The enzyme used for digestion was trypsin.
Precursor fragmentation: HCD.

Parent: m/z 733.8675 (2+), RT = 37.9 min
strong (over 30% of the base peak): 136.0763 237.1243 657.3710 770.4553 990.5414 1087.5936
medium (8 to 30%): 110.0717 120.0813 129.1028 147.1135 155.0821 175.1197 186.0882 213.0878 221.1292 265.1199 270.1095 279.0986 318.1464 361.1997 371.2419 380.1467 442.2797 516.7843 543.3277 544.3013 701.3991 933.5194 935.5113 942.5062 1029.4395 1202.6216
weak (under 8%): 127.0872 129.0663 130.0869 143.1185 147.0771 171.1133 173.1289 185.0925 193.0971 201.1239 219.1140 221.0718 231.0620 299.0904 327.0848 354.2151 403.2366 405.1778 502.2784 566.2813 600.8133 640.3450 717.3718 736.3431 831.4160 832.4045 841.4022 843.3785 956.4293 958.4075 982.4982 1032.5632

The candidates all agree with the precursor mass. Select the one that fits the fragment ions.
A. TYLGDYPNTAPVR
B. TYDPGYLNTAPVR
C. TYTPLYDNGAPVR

B: TYDPGYLNTAPVR. Matched b and y ions: 7 for A, 13 for B and 5 for C.

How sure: confident, 99%
Assignments: y1 175.1197, y3 371.2419, y4 442.2797, y5 543.3277, y6 657.3710, y7 770.4553, y8 933.5194, y9 990.5414, y10 1087.5936, y10++ 544.3013, y11 1202.6216, b2 265.1199, b3 380.1467, y3-NH3 354.2151, y6-NH3 640.3450, a2 237.1243, PG-CO internal 127.0872, PG internal 155.0821, DP-CO internal 185.0925, DP internal 213.0878, DPG internal 270.1095, YD internal 279.0986, PGY internal 318.1464, imm Y 136.0763